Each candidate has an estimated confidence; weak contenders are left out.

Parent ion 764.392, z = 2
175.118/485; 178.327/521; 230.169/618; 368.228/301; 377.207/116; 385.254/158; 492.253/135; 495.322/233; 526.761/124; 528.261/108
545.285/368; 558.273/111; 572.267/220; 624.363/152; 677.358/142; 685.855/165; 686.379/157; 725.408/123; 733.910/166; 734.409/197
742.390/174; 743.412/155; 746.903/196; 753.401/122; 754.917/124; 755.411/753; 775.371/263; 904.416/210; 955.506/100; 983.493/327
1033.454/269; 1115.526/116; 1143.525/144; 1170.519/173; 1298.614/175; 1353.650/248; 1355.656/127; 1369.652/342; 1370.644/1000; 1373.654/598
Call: K[TMT6plex]HEETEC[Carbamidomethyl]PLR 55%; alternatively [TMT6plex]-KHEETEC[Carbamidomethyl]PLR 40%
Same sequence; the site is what is uncertain.
Assignments under the best match:
175.118/485 y1; 178.327/521 unknown; 230.169/618 intact tag; 368.228/301 y3-NH3; 377.207/116 unknown; 385.254/158 y3; 492.253/135 b6++; 495.322/233 b2; 526.761/124 unknown; 528.261/108 y4-NH3
545.285/368 y4; 558.273/111 unknown; 572.267/220 b7++; 624.363/152 b3; 677.358/142 unknown; 685.855/165 unknown; 686.379/157 unknown; 725.408/123 a4; 733.910/166 unknown; 734.409/197 unknown
742.390/174 unknown; 743.412/155 unknown; 746.903/196 unknown; 753.401/122 b4; 754.917/124 unknown; 755.411/753 unknown; 775.371/263 y6; 904.416/210 y7; 955.506/100 a6; 983.493/327 b6
1033.454/269 y8; 1115.526/116 a7; 1143.525/144 b7; 1170.519/173 y9; 1298.614/175 unknown; 1353.650/248 b9; 1355.656/127 unknown; 1369.652/342 unknown; 1370.644/1000 unknown; 1373.654/598 unknown

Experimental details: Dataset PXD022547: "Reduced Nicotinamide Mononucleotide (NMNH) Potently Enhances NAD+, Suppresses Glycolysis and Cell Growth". The sample was sourced from Homo sapiens. Recorded for this sample: material: cultured cells. The sample was digested using trypsin. Measured on Orbitrap Fusion Lumos (HCD).